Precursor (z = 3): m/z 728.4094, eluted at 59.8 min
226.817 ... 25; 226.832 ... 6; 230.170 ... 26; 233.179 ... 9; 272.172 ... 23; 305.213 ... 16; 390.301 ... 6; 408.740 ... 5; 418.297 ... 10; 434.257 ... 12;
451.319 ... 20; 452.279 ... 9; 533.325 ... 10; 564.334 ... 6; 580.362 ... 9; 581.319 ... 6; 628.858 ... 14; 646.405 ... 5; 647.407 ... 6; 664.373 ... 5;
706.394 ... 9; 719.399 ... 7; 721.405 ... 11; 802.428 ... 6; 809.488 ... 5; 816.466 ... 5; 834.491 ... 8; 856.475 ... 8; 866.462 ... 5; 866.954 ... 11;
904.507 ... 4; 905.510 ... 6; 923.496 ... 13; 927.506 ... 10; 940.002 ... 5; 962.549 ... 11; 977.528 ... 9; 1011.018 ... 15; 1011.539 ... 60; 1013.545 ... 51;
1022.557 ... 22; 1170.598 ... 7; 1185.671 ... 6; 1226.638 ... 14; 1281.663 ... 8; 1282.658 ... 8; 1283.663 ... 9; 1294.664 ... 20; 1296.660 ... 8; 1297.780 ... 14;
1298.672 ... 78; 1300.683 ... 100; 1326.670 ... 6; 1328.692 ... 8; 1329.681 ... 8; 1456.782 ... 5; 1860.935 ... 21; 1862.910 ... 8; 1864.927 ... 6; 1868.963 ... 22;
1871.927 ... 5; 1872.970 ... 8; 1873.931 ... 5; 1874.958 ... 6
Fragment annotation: 305.21: intact tag, 451.32: y(1), 452.28: b(1), 564.33: b(4)²⁺, 580.36: y(2), 581.32: b(2), 628.86: b(5)²⁺, 664.37: b(6)²⁺, 802.43: b(8)²⁺, 856.48: y(4), 866.46: y(9)²⁺, 866.95: b(9)²⁺, 927.51: y(5), 1170.60: y(7), 1456.78: b(7)
Best hit: (tmtpro)-FEK(tmtpro)NEAEFEK(tmtpro)
Conf.: 90%
Theoretical neutral mass: 2182.2092 Da | Backbone bonds with an ion: 9 of 9 | Protein: DUF4375 domain-containing protein (Bd1651, Q6MMH9) | Residues: 88-97 | Taxon: Bdellovibrio bacteriovorus | Observed mass: 2182.206 Da | Residues the ladder does not order: none

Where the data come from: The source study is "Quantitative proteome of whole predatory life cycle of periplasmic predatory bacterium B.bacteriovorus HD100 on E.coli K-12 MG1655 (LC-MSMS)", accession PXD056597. The sample was obtained from Bdellovibrio bacteriovorus HD100. Conditions of this sample: strain: HD100 and K-12 MG1655; material: cell pellet; genotype: wild type; medium: Ca/HEPES buffer. The digest was prepared with trypsin. The spectra were recorded on Orbitrap Fusion Lumos.